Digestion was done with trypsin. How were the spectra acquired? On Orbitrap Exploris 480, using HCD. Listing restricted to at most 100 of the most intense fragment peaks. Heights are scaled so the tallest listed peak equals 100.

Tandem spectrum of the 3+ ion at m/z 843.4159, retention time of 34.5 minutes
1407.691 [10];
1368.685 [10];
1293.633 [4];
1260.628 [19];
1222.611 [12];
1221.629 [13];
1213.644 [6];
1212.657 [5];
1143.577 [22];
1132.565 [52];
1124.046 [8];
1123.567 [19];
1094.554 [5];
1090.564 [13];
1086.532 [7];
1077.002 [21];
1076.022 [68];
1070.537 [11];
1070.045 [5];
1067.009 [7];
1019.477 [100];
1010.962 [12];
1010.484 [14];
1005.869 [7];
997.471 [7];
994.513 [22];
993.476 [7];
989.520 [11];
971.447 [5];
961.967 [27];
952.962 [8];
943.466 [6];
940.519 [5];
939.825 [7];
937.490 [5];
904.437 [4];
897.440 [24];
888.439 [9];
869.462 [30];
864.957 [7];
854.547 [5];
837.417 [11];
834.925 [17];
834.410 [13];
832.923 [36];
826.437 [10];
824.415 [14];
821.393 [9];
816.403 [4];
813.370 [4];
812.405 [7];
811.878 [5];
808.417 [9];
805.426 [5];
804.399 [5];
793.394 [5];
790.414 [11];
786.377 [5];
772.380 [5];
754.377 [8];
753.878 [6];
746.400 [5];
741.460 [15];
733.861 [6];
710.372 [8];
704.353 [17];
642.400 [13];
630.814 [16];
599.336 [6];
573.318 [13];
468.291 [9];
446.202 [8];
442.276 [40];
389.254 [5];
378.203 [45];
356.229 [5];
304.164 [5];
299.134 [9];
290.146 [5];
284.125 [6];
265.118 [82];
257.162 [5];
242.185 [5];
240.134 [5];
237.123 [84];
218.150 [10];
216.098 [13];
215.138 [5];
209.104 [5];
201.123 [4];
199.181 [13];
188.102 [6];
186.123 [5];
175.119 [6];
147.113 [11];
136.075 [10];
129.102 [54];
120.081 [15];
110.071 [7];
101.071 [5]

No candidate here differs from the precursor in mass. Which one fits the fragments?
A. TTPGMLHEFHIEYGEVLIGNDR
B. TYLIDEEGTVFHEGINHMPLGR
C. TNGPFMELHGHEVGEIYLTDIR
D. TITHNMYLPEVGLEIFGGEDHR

TYLIDEEGTVFHEGINHMPLGR, labeled B. Matched b and y fragment ions: 3 for A, 22 for B, 2 for C and 3 for D.

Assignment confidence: 0.99
Fragment assignments: imm(H) = 110.071 | imm(F) = 120.081 | imm(Y) = 136.075 | y1 = 175.119 | internal TV = 201.123 | a2 = 237.123 | b2 = 265.118 | b3 = 378.203 | y4 = 442.276 | y5 = 573.318 | y11²⁺ = 630.814 | y12²⁺ = 704.353 | y6 = 710.372 | y13²⁺ = 753.878 | y13²⁺ iso1 = 754.377 | y14²⁺ = 804.399 | y7 = 824.415 | y15²⁺ = 832.923 | precursor-H2O³⁺ = 837.417 | y16-H2O²⁺ = 888.439 | y16²⁺ = 897.440 | y8 = 937.490 | y17-H2O²⁺ = 952.962 | y17²⁺ = 961.967 | y9 = 994.513 | y18-H2O²⁺ = 1010.484 | y18-NH3²⁺ = 1010.962 | y18²⁺ = 1019.477 | y19-H2O²⁺ = 1067.009 | y19²⁺ = 1076.022 | y10 = 1123.567 | y20-NH3²⁺ = 1124.046 | y20²⁺ = 1132.565 | y11 = 1260.628 | y12 = 1407.691